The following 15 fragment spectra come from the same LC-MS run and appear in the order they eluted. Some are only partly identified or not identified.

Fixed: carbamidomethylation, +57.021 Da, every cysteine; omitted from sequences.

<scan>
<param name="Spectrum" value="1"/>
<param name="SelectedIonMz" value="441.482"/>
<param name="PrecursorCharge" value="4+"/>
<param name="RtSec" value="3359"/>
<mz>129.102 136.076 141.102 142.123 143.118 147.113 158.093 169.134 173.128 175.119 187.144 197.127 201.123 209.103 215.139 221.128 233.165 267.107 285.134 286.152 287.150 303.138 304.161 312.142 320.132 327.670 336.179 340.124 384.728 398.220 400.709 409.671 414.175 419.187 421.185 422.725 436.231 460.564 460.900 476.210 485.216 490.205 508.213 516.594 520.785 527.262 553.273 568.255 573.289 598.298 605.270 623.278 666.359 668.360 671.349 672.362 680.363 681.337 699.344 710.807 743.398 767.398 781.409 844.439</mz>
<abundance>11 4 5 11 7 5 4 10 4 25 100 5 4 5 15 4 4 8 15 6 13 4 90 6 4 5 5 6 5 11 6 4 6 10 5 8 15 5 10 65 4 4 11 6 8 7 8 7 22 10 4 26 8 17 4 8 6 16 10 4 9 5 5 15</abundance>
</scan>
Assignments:
158.09 → y1-NH3+
173.13 → VT-CO internal
175.12 → y1+
187.14 → a2+
197.13 → b2-H2O+
201.12 → VT internal
209.10 → AH internal
215.14 → b2+
285.13 → HF internal
287.15 → y4++
304.16 → b6++
340.12 → HSD internal
422.73 → y7++
436.23 → y3+
460.56 → y12+++
460.90 → y12+++ M+1
508.21 → PAHSD internal
516.59 → y14+++
520.79 → y9++
573.29 → y4+
605.27 → PAHSDP internal
672.36 → y5+
681.34 → y12-H2O++
743.40 → y6+
844.44 → y7+
Hits:
- TLPAHSDPVTAVHFNR selected as M+1, probability 0.99
Matched intensity: 56%

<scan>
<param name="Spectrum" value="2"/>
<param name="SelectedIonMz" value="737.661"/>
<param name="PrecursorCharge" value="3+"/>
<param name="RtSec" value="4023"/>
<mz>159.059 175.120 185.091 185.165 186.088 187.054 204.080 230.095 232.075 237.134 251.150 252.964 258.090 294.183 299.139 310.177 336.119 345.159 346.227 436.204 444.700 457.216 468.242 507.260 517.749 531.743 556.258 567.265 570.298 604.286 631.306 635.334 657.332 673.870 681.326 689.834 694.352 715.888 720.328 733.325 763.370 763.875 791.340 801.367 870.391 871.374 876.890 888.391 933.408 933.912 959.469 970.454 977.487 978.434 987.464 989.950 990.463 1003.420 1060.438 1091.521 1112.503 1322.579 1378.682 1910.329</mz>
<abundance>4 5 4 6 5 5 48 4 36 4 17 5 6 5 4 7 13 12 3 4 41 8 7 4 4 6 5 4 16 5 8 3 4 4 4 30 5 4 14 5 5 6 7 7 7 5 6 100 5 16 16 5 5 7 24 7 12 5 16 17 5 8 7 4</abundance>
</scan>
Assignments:
186.09 → NA internal
204.08 → a2+
230.10 → PC-CO internal
232.08 → b2+
258.09 → PC internal
310.18 → y2+
336.12 → YGD internal
345.16 → b3+
444.70 → b8++
457.22 → NARN[Deamidated] internal
468.24 → y4+
604.29 → b11++
631.31 → y5+
791.34 → y6+
801.37 → b7+
870.39 → b8-H2O+
871.37 → b8-NH3+
888.39 → b8+
933.41 → y16++
933.91 → y16++ M+1
959.47 → a9+
987.46 → b9+
989.95 → y17++
1003.42 → y8+
1060.44 → y9+
1322.58 → b12+
Hits:
- CALNARN[Deamidated]SVYGDPCYGTYK selected as M+1, probability 0.60
- CALN[Deamidated]ARNSVYGDPCYGTYK selected as M+1, probability 0.25

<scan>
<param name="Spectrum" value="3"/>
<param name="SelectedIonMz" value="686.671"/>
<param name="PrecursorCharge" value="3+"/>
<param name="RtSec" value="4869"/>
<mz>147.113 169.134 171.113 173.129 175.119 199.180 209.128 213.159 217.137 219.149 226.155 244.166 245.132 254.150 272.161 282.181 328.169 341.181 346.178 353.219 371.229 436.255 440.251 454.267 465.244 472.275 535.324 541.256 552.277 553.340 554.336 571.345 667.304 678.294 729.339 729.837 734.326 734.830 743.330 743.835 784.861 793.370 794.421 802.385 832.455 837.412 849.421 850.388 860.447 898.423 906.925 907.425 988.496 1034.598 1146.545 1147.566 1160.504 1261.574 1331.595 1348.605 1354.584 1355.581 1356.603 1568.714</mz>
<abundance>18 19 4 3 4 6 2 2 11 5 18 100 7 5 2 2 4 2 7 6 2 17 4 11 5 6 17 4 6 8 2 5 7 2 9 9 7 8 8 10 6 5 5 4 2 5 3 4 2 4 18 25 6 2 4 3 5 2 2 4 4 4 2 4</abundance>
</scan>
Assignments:
147.11 → y1+
171.11 → LG internal
213.16 → VL internal
217.14 → a2+
226.16 → y2-H2O+
244.17 → y2+
245.13 → b2+
254.15 → TLG-H2O internal
272.16 → TLG internal
328.17 → b3-H2O+
341.18 → y3-H2O+
346.18 → b3+
454.27 → y4-H2O+
465.24 → HVLD internal
472.28 → y4+
553.34 → y5-H2O+
571.35 → y5+
734.33 → b13-H2O++
734.83 → b13-H2O++ M+1
743.33 → b13++
743.84 → b13++ M+1
906.93 → b16++
907.43 → b16++ M+1
1146.55 → b10+
1261.57 → b11+
1348.61 → b12+
Hits:
- LMTLGHCYGIDSHVLDPK selected as M+2, probability 0.99
Matched intensity: 61%

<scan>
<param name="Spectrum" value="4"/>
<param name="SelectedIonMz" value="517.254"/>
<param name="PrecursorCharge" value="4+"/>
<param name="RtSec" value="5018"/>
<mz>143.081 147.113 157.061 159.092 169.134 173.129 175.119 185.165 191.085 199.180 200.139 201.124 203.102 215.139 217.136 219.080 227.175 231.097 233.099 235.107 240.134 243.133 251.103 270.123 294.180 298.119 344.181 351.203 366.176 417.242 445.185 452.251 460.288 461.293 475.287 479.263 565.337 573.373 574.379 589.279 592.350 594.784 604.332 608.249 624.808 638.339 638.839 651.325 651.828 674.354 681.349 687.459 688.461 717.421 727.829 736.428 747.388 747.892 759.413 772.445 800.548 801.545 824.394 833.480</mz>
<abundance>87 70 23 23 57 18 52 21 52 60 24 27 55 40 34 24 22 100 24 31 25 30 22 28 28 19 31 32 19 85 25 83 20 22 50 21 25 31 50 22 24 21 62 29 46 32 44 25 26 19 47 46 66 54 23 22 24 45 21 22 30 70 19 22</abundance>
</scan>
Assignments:
147.11 → y1+
191.09 → a2+
219.08 → b2+
294.18 → y2+
351.20 → y3+
452.25 → y4+
565.34 → y5+
824.39 → y14++
Hits:
- SMAKEEGFKFDETLTGFK selected as M+1, probability 0.90
Matched intensity: 14%

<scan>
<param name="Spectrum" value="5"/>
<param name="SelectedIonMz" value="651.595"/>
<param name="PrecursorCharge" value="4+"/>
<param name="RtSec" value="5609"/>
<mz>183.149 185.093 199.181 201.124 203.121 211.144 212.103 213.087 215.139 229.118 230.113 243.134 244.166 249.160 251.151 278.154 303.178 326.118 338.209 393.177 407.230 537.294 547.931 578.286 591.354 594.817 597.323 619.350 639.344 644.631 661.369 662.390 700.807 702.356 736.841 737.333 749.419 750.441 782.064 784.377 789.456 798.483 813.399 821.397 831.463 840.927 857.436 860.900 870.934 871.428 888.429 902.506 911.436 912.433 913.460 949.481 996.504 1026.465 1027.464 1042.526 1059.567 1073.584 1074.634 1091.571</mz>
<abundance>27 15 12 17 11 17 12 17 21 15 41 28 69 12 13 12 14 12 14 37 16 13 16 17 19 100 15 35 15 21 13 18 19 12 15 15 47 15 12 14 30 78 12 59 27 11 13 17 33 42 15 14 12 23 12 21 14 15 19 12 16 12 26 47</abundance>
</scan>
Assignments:
212.10 → SAA-H2O internal
230.11 → SAA internal
244.17 → y2+
407.23 → y3+
547.93 → b14+++
591.35 → y5+
662.39 → y6+
749.42 → y7+
821.40 → b14++
870.93 → b15++
871.43 → b15++ M+1
1026.47 → b9-NH3+
1027.46 → b9-NH3+ M+1
1059.57 → y10-NH3+
Hits:
- LKEEFGDHSIRDVDVLSAALYPK selected as M+1, probability 0.90
Matched intensity: 29%

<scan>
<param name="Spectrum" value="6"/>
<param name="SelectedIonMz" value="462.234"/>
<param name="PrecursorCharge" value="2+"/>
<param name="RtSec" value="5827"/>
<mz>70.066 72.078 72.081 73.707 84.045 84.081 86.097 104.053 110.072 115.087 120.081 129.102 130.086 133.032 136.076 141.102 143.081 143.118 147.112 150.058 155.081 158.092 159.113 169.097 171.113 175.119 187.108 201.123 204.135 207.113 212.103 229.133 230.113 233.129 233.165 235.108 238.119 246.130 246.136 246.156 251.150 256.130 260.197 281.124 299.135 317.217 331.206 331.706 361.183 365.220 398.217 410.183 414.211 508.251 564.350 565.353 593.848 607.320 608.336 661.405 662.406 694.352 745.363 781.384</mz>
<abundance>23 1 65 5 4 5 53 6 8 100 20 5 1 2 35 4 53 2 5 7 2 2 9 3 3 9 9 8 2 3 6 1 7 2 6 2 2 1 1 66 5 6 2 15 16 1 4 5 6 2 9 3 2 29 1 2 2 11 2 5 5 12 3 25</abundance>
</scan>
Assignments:
72.08 → imm V
115.09 → a1+
120.08 → imm F
143.08 → b1+
158.09 → y1-NH3+
159.11 → SV-CO internal
169.10 → SV-H2O internal
175.12 → y1+
187.11 → SV internal
212.10 → b2-H2O+
230.11 → b2+
246.16 → y2+
299.14 → b3-H2O+
361.18 → y3+
508.25 → y4+
607.32 → y5+
694.35 → y6+
781.38 → y7+
Hits:
- [Carbamyl]-VSSVFDAR, probability 0.90
Matched intensity: 62%

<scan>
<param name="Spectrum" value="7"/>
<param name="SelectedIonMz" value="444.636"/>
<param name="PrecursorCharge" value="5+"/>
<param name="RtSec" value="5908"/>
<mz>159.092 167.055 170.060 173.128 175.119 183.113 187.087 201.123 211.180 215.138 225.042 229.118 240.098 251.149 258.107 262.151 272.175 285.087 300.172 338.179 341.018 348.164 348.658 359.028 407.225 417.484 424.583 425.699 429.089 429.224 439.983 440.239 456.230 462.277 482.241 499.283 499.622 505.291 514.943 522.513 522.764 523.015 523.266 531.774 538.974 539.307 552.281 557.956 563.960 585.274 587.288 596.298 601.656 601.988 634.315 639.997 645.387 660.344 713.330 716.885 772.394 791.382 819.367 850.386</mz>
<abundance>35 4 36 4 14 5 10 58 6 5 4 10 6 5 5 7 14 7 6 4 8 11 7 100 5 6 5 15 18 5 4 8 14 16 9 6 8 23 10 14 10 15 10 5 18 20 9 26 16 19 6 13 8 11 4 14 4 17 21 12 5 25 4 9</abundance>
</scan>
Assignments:
159.09 → imm W
175.12 → y1+
262.15 → y2+
272.18 → a2+
300.17 → b2+
348.16 → y6-H2O++
348.66 → y6-NH3++
425.70 → y7++
456.23 → y4+
482.24 → y8++
523.27 → y9-NH3++
531.77 → y9++
563.96 → y14+++
585.27 → y5+
587.29 → y10-H2O++
596.30 → y10++
601.66 → y15+++
601.99 → y15+++ M+1
640.00 → y16+++
660.34 → y11++
713.33 → y6+
716.89 → y12++
850.39 → y7+
Hits:
- LWDLEQLKEVLHQEGHSR selected as M+2, probability 0.99
Matched intensity: 35%

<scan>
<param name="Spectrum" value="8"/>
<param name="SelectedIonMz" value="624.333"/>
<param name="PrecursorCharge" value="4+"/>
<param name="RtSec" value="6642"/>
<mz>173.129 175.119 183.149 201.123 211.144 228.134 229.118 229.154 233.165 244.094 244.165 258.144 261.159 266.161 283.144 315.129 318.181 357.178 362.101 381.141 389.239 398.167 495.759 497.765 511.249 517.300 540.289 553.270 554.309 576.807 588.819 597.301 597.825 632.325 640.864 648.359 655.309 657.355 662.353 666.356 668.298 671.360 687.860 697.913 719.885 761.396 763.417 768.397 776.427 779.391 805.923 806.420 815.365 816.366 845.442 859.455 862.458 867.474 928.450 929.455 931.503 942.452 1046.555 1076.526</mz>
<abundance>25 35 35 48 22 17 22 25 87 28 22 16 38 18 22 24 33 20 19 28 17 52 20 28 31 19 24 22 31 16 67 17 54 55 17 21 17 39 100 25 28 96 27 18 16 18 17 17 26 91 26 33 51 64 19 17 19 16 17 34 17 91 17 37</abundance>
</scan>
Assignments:
258.14 → y2-H2O+
266.16 → b2+
357.18 → DQL internal
389.24 → y3+
497.77 → b8++
517.30 → y4+
554.31 → b9++
576.81 → y9++
588.82 → b10-H2O++
597.83 → b10++
632.33 → y5+
662.35 → b11-H2O++
671.36 → b11++
719.89 → b12++
776.43 → b13++
779.39 → y6+
931.50 → b15++
942.45 → y7+
Hits:
- HKVPFTHFLSFPLYFDQLEK selected as M+1, probability 0.99
Matched intensity: 38%

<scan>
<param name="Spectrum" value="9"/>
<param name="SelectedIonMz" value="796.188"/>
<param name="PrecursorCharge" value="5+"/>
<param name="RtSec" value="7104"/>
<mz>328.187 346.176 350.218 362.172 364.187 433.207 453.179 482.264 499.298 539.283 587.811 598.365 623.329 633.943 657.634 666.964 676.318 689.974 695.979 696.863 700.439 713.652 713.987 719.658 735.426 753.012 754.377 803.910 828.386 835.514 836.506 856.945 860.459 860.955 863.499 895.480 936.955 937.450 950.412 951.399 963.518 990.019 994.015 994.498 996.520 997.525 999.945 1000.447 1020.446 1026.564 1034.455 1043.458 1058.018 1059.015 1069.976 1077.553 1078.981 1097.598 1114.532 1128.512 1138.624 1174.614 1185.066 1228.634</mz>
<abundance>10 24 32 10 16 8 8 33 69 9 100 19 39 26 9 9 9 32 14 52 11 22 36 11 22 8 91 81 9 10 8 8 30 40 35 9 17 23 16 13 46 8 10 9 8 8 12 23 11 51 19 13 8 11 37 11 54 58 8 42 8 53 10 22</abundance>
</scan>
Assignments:
328.19 → LVD internal
350.22 → b3+
362.17 → VDF internal
433.21 → VDFA internal
482.26 → y9++
499.30 → y5+
539.28 → y10++
587.81 → y11++
598.37 → y6+
623.33 → y12++
633.94 → b17+++
666.96 → b18+++
676.32 → PNPMHV internal
695.98 → b19+++
696.86 → y13++
719.66 → b20+++
735.43 → y7+
754.38 → y14++
803.91 → y15++
828.39 → b7+
860.46 → y16++
860.96 → y16++ M+1
950.41 → b17++
963.52 → y9+
999.95 → b18++
1000.45 → b18++ M+1
1034.46 → b19-H2O++
1043.46 → b19++
1069.98 → b20-H2O++
1077.55 → y10+
1078.98 → b20++
1174.61 → y11+
1185.07 → b22++
1228.63 → y12-NH3+
Hits:
- IHVTFDDGDKVSHDMSDVSAVLVDFAPNPMHVPVGAR selected as M+2, probability 0.99
Matched intensity: 66%

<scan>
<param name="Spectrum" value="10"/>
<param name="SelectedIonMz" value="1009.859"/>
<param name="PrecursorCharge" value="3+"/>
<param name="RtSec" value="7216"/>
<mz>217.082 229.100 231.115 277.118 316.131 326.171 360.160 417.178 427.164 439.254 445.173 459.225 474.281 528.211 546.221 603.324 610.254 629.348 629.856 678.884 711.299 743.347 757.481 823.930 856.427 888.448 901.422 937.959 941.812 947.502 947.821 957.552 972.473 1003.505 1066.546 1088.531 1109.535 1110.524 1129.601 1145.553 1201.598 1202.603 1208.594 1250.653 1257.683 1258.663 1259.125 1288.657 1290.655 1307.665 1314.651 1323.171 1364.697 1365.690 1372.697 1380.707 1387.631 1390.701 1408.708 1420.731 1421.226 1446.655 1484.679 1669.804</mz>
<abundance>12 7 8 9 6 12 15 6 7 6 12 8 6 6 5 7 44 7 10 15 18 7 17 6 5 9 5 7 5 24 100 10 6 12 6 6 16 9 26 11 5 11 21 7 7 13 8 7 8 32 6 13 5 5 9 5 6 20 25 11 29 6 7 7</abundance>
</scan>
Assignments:
326.17 → PVE internal
439.25 → LPVE internal
474.28 → y3+
603.32 → y4+
629.35 → y10++
678.88 → y11++
957.55 → y7+
1003.51 → p-NH3+++
1129.60 → y9+
1145.55 → y19++
1257.68 → y10+
1314.65 → y22-NH3++
1323.17 → y22++
1372.70 → y23++
1380.71 → b12+
1421.23 → y24++
1669.80 → b15+
Hits:
- ALPVEILN[Deamidated]ERDESSDVKGDQLIEWLR selected as M+2, probability 0.85
Matched intensity: 24%

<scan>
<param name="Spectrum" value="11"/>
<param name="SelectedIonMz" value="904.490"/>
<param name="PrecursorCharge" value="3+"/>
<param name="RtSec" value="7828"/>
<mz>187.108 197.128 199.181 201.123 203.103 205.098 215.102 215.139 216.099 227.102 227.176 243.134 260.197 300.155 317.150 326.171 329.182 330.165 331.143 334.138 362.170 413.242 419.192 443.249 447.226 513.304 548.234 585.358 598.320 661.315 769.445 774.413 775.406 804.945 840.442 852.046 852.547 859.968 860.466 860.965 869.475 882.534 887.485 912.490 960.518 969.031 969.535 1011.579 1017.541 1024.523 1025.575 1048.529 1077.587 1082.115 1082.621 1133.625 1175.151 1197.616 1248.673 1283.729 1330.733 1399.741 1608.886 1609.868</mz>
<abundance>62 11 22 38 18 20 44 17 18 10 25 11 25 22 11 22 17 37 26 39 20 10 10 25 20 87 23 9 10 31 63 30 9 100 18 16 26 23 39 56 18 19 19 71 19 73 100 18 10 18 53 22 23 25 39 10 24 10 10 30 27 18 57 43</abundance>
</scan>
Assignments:
187.11 → a2+
199.18 → LL-CO internal
201.12 → LS internal
205.10 → FG internal
215.10 → b2+
215.14 → EL-CO internal
216.10 → SQ internal
227.10 → PE internal
227.18 → LL internal
243.13 → EL internal
260.20 → y2+
300.16 → GEL internal
326.17 → PID internal
329.18 → LSQ internal
334.14 → FGE internal
362.17 → b3+
413.24 → GELL internal
419.19 → b4+
447.23 → FGEL internal
548.23 → b5+
585.36 → y5+
598.32 → PIDSGK internal
661.32 → b6+
769.45 → y7+
774.41 → b7+
804.95 → y15++
859.97 → y16-H2O++
860.47 → y16-NH3++
860.97 → y16-NH3++ M+1
869.48 → b8-H2O+
882.53 → y8+
887.49 → b8+
912.49 → y17++
960.52 → y18-NH3++
969.03 → y18++
969.54 → y18++ M+1
1011.58 → y9+
1025.58 → y19++
1082.12 → y20++
1082.62 → y20++ M+1
1175.15 → y22++
1248.67 → y23++
1283.73 → y12+
1608.89 → y15+
Hits:
- DVFGELLLSQPIDSGKELPSPEVLK selected as M+1, probability 0.99
Matched intensity: 75%

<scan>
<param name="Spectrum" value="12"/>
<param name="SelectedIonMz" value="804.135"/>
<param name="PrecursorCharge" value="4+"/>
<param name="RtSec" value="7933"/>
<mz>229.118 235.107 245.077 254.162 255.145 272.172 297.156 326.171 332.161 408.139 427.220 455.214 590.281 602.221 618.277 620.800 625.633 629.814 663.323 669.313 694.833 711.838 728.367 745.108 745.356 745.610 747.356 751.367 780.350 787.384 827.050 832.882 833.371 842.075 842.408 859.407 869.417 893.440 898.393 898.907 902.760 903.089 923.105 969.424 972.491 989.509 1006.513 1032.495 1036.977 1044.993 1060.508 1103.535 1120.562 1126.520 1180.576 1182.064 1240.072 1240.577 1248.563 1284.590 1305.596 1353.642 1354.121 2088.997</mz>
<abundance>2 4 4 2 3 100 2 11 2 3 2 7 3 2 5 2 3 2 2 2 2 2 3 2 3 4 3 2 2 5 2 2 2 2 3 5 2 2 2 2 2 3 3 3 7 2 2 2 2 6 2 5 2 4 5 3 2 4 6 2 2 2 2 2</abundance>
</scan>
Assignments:
229.12 → ID internal
235.11 → b2+
245.08 → DE internal
254.16 → y2-H2O+
255.15 → y2-NH3+
272.17 → y2+
297.16 → PAQ internal
326.17 → PID internal
332.16 → b3+
408.14 → DEY internal
455.21 → PIDE internal
618.28 → PIDEY internal
620.80 → y10++
663.32 → PAQTHQ internal
728.37 → y6+
745.11 → y26++++
745.36 → y26++++ M+1
745.61 → y26++++ M+2
787.38 → y21+++
859.41 → y7+
923.11 → y24+++
972.49 → y8+
1032.50 → y18++
1103.54 → y9+
1180.58 → y21++
Hits:
- AYPIDEYPAQTHQAAAIMHMIMNNLDPR selected as M+2, probability 0.90
Matched intensity: 67%

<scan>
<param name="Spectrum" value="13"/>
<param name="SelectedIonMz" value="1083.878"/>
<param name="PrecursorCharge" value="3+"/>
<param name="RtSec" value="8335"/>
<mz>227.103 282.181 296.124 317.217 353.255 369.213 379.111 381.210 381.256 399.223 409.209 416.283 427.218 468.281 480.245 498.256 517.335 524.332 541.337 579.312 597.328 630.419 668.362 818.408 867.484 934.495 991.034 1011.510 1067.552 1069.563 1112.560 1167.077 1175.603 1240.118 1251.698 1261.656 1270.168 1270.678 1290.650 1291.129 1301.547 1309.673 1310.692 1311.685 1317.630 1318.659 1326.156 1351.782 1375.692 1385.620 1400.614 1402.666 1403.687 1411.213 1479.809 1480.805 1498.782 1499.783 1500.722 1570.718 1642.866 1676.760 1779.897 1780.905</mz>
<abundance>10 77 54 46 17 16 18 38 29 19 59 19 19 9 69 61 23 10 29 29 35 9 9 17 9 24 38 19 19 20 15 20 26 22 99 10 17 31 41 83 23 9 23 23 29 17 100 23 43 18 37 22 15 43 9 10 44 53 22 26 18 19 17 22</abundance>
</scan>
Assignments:
282.18 → PIA internal
296.12 → b3-H2O+
317.22 → y3+
369.21 → SPIA internal
399.22 → a4+
409.21 → b4-H2O+
416.28 → y4+
427.22 → b4+
480.25 → b5-H2O+
498.26 → b5+
517.34 → y5+
579.31 → b6-H2O+
597.33 → b6+
630.42 → y6+
668.36 → b7+
1167.08 → y20-NH3++
1175.60 → y20++
1240.12 → y21++
1251.70 → y11+
1290.65 → y22++
1317.63 → y23-NH3++
1326.16 → y23++
1375.69 → y24++
1402.67 → y25-NH3++
1411.21 → y25++
1479.81 → y13+
1480.81 → y13+ M+1
1642.87 → y14+
1779.90 → y15+
1780.91 → y15+ M+1
Hits:
- ESPIAVATEQANEQHYEVPTEFFLTVLGK selected as M+2, probability 0.99
Matched intensity: 57%

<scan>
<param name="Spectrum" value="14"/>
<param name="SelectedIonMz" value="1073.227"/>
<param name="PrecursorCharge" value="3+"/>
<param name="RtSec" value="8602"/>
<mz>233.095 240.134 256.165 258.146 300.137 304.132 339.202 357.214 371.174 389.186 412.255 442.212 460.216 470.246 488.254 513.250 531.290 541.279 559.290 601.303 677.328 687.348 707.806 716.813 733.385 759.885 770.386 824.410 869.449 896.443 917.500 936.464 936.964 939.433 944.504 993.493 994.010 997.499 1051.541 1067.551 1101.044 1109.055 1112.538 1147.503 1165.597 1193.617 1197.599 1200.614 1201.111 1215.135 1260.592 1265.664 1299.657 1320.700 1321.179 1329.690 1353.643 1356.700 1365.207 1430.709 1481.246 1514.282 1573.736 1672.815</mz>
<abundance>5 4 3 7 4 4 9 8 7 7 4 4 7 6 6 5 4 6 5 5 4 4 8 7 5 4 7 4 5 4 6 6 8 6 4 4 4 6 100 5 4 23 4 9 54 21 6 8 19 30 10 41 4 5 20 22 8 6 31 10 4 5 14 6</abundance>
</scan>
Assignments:
233.10 → TM internal
240.13 → GVT-H2O internal
256.17 → b3+
258.15 → GVT internal
304.13 → TMA internal
339.20 → b4-H2O+
357.21 → b4+
389.19 → GVTM internal
470.25 → b5-H2O+
488.25 → b5+
541.28 → b6-H2O+
559.29 → b6+
687.35 → b7+
759.89 → y13++
770.39 → b8-H2O+
824.41 → y14++
869.45 → b9-H2O+
917.50 → y8+
994.01 → y17-H2O++
1051.54 → y18++
1109.06 → y19++
1165.60 → y20++
1215.14 → y21++
1265.66 → y22++
1320.70 → y23-H2O++
1321.18 → y23-NH3++
1329.69 → y23++
1356.70 → y24-NH3++
1365.21 → y24++
1430.71 → y25++
1481.25 → y26++
Hits:
- VGVTMAQTVIDPLMLEACVRDELNLTATR selected as M+1, probability 0.90
Matched intensity: 67%

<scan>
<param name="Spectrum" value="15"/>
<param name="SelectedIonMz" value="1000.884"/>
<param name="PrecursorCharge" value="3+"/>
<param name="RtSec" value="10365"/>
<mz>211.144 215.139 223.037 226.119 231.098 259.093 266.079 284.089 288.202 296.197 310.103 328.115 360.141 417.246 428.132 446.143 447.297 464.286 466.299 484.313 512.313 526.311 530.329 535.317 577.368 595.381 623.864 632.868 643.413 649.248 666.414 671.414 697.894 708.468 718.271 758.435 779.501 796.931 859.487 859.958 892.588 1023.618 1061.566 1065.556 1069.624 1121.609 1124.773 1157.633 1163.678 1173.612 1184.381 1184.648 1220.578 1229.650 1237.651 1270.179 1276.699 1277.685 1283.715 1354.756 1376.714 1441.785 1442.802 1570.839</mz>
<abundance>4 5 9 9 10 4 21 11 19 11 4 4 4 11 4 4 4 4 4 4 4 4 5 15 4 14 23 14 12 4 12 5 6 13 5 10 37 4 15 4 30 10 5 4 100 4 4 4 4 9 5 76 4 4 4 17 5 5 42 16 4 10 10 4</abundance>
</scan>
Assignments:
211.14 → b2+
215.14 → LT internal
231.10 → TE internal
259.09 → EE internal
288.20 → y2+
296.20 → PVV internal
360.14 → TEE internal
417.25 → y3+
512.31 → y4-H2O+
526.31 → y9-H2O++
530.33 → y4+
535.32 → y9++
577.37 → b6-H2O+
595.38 → b6+
643.41 → y5+
708.47 → b7+
758.44 → y6+
779.50 → b8+
859.49 → y7+
892.59 → b9+
1069.62 → y9+
1184.65 → y10+
1283.72 → y11+
1354.76 → y12+
1441.79 → y13+
1570.84 → y14+
Hits:
- IPVVSVIAIM[Oxidation]GTTEESAVDPLTDILELR selected as M+3, probability 0.90
Matched intensity: 65%

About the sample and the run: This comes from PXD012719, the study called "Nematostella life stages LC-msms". Sample source (organism): Nematostella vectensis. Digestion enzyme: trypsin. These are HCD spectra acquired on Q Exactive.